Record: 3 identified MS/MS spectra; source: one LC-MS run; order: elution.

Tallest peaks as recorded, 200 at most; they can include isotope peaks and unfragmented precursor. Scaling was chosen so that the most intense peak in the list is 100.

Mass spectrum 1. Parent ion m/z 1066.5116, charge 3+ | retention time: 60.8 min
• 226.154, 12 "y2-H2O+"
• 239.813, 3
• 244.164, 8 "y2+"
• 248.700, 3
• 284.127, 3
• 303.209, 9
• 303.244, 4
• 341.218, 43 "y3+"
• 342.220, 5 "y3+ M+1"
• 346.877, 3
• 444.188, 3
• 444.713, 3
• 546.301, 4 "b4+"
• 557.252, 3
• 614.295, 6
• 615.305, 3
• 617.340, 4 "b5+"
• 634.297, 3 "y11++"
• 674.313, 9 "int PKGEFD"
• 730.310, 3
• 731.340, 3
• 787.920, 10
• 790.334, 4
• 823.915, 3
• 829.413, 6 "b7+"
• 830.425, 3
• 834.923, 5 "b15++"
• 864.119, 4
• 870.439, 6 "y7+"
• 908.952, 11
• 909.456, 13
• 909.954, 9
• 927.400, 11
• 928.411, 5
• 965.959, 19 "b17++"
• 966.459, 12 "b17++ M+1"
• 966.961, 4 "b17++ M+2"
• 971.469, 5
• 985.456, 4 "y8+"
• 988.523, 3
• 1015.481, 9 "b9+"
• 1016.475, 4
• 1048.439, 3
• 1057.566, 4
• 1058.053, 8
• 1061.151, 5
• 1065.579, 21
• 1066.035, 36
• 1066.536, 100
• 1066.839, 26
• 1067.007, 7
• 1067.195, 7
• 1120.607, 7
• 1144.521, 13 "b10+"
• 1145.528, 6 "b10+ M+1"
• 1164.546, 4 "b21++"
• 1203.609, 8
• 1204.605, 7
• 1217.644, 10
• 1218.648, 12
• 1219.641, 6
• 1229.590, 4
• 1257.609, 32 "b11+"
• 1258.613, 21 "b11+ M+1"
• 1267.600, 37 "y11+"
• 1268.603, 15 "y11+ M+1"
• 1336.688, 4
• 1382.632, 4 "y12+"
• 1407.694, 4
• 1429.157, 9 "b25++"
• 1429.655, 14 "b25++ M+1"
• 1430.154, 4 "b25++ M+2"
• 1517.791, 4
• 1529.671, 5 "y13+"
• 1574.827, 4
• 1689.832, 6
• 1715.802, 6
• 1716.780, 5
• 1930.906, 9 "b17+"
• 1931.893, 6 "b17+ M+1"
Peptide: FRLEAPDADELPKGEFDPGQDTYQHPPK
Reliability: 0.90
Matched intensity: 43%

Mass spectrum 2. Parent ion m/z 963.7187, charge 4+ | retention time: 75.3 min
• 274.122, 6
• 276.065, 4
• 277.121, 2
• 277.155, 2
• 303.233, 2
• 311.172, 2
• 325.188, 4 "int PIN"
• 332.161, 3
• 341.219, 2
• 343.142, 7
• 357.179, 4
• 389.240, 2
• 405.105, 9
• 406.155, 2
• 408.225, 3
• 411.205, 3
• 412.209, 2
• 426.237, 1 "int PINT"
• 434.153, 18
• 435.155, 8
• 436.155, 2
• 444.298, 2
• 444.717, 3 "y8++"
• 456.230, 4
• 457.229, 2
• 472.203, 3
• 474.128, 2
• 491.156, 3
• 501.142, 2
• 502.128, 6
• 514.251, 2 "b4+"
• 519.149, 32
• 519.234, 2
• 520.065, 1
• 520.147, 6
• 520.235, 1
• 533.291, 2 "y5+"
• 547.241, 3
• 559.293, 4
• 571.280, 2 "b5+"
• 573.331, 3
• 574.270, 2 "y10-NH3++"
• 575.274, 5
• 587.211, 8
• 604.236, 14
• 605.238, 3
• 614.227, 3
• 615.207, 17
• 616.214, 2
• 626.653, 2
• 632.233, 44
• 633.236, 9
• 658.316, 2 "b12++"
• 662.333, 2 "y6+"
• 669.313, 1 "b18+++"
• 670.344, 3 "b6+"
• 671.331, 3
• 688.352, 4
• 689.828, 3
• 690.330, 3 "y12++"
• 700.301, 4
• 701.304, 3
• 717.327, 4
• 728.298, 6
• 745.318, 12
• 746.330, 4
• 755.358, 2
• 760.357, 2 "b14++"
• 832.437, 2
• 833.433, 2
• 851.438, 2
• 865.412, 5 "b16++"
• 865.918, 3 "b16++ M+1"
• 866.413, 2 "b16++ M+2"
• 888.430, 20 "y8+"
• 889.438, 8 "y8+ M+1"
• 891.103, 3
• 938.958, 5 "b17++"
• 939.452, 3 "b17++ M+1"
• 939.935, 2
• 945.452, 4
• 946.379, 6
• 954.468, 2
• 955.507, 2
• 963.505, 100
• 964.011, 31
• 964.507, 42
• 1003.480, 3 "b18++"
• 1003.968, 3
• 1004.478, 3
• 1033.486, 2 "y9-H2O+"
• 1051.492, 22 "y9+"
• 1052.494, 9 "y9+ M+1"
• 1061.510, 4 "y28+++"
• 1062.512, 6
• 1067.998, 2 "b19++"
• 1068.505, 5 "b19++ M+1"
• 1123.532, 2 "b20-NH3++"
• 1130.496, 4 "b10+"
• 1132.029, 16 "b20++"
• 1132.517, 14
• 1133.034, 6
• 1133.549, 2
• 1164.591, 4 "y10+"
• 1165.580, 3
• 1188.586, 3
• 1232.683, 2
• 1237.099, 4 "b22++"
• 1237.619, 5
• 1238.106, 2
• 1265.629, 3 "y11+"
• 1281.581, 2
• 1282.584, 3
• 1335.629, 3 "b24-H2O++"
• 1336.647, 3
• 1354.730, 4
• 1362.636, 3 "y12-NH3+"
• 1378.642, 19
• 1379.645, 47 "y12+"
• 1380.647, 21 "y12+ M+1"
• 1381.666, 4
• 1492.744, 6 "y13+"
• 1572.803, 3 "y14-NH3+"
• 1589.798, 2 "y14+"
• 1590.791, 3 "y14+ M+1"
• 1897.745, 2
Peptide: RYGHGVSEEDKGFGPIFEEQPINTIYPEESLEGK
Reliability: 0.99
Matched intensity: 29%

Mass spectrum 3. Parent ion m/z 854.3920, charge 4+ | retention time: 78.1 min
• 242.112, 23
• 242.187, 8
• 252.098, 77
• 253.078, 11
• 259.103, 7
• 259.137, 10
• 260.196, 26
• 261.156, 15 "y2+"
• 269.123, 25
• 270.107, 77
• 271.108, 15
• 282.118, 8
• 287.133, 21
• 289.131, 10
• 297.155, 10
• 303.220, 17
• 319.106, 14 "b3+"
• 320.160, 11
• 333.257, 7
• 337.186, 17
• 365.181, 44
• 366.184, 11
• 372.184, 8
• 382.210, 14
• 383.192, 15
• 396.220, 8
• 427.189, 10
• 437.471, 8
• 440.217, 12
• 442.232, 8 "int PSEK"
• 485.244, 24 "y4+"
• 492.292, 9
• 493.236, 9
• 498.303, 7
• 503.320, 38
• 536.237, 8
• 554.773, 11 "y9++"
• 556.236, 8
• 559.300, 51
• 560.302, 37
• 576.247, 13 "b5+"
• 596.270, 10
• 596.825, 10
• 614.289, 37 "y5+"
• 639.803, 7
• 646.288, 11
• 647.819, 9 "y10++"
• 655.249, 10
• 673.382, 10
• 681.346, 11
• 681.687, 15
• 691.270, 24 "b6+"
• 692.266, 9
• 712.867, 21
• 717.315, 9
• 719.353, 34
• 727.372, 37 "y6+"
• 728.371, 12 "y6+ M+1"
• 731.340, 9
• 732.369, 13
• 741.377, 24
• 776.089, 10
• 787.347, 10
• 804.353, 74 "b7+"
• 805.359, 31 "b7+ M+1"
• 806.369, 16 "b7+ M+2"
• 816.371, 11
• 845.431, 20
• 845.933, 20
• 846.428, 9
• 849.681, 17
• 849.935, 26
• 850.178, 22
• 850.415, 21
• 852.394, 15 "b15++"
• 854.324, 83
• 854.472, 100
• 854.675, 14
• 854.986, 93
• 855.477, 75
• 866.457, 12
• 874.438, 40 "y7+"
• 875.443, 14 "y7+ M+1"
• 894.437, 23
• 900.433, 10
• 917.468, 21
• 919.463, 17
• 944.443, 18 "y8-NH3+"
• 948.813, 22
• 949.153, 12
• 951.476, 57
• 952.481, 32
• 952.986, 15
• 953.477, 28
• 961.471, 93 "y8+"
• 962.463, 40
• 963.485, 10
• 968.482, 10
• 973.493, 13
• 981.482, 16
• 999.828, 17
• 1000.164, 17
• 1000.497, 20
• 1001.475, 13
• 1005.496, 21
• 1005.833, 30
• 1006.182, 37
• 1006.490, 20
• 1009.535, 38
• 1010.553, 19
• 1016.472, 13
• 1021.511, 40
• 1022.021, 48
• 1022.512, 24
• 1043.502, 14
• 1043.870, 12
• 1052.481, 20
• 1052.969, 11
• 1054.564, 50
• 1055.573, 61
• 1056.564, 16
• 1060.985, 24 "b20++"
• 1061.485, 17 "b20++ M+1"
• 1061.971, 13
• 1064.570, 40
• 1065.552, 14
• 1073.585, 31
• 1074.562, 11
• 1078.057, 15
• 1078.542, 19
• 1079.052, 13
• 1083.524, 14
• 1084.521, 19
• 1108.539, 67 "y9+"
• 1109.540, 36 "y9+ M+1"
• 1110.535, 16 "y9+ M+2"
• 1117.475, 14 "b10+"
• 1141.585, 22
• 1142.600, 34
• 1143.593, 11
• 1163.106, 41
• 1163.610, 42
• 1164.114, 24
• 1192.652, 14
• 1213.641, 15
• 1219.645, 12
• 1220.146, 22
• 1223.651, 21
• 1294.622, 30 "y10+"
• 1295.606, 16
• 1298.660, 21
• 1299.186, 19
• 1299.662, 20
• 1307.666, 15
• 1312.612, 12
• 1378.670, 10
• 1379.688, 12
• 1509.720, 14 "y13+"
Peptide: SAC(+57.02)KEDIPSEKSEEITTGSAWFSFLESHNK
Reliability: 0.90
Matched intensity: 20%

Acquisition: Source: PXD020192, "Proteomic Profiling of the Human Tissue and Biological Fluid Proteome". Material from Homo sapiens was analysed. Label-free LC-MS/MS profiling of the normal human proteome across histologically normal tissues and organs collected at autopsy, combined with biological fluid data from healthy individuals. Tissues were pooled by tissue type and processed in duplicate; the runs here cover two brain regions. The sample: material: medulla oblongata; clinical group: normal. Enzyme: trypsin. Spectra were acquired by HCD fragmentation; the instrument was Q Exactive HF.